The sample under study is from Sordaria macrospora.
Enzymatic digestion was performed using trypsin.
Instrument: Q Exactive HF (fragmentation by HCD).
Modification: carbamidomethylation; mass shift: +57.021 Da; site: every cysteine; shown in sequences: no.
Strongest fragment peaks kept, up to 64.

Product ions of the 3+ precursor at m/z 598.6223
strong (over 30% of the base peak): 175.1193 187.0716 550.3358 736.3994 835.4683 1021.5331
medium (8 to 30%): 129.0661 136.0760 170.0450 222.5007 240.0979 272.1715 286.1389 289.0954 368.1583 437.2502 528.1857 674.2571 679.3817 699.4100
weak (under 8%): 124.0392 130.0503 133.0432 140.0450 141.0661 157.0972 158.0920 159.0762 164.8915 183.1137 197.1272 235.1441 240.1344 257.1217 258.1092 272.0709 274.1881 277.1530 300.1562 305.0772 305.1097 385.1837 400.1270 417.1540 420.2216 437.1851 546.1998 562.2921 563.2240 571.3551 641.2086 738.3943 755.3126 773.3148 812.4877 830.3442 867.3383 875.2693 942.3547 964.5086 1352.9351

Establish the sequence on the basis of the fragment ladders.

The precursor has m/z 598.6223 and charge 3+, which gives a neutral mass of 1792.845 Da.

Stepping through the y ions from the C-terminus, beginning from water plus a proton (19.018):
y1 175.1193: +156.1015 = R
y2 274.1881: +99.0688 = V
y3 437.2502: +163.0621 = Y
y4 550.3358: +113.0856 = L/I
y5 679.3817: +129.0459 = E
y6 736.3994: +57.0177 = G
y7 835.4683: +99.0689 = V
y8 964.5086: +129.0403 = E
y9 1021.5331: +57.0245 = G
From the last y ion to the intact peptide (MH+): 772.32 = a gap of unknown composition

b series | from N-terminus | start H+ (1.007):
b2 258.1092: +257.1019 = a gap that fits A + W, or C(+57.02) + P, or E + Q (order open)
b4 546.1998: +288.0906 = a gap that fits C(+57.02) + Q (order open)
b5 674.2571: +128.0573 = Q
b? 830.3442: +156.0871 = a gap that fits R, or G + V (order open)

Given the precursor mass, the b ion at 674.2571 and the y ion at 1021.5331 break bonds that are 99.07 apart: V

Putting the steps together: [gap 257.1019][gap 288.0906]QVGEVGELYVR. This is not a full sequence. I and L are not distinguished.

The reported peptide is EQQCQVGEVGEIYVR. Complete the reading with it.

- EQ: calculated 257.101, observed 257.1019
- QC[+57.0215]: calculated 288.089, observed 288.0906
The peptide's calculated mass is 1792.841 Da.

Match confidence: 99%
Annotated peaks:
y1+: 175.1193
y2+: 274.1881
y3+: 437.2502
y4+: 550.3358
y5+: 679.3817
y6+: 736.3994
y7+: 835.4683
y8+: 964.5086
y9+: 1021.5331
b2+: 258.1092
b4+: 546.1998
b5+: 674.2571
b7+: 830.3442
y1-NH3+: 158.0920
y3-NH3+: 420.2216
b2-H2O+: 240.0979
b3-H2O+: 368.1583
b4-H2O+: 528.1857
b6-H2O+: 755.3126
b8-NH3+: 942.3547
int VG: 157.0972
int GE-CO: 159.0762
int GE: 187.0716
int IY: 277.1530
int VGE: 286.1389
int QC: 289.0954
int GEI: 300.1562
int QQC: 417.1540
C(cam) immonium: 133.0432
Y immonium: 136.0760